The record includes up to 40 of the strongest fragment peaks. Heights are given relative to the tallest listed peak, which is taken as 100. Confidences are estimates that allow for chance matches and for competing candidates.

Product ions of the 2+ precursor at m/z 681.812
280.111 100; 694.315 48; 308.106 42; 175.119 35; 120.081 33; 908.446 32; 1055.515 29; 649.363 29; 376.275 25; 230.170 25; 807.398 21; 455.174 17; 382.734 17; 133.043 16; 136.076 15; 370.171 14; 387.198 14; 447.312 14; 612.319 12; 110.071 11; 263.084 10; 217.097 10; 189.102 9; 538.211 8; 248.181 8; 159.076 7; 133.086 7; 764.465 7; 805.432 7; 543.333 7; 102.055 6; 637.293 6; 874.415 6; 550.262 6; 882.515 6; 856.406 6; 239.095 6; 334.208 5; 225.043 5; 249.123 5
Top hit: C(+57.02)FFTLGSYPDR
ID confidence: very high
Runners-up: n/a
PTMs: carbamidomethylation on C1; Chemical formula: C62H87N15O18S; Calculated monoisotopic mass: 1361.6074 Da; Explained intensity: 64%; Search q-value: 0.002; Protein: HlyD family efflux transporter periplasmic adaptor subunit (DQK91_13225, A0A6P1ZES9); Position in protein: 309-319; Observed mass: 1361.609 Da; Residues whose order the peaks leave open: C1-F2, P9-D10
Marked peaks:
175.119 y1
387.198 y3
550.262 y4
637.293 y5
694.315 y6
807.398 y7
908.446 y8
1055.515 y9
308.106 b2
455.174 b3
370.171 y3-NH3
538.211 b4-H2O
133.043 a1
280.111 a2
249.123 internal FT
120.081 F immonium
136.076 Y immonium

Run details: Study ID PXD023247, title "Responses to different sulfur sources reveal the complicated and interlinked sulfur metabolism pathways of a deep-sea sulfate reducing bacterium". The specimen is from Oceanidesulfovibrio marinus. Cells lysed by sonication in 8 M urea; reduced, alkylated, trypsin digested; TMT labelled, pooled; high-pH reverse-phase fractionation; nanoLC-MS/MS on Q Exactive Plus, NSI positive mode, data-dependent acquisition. The proteins underwent trypsin digestion. Mass spectrometer Q Exactive Plus, fragmentation HCD.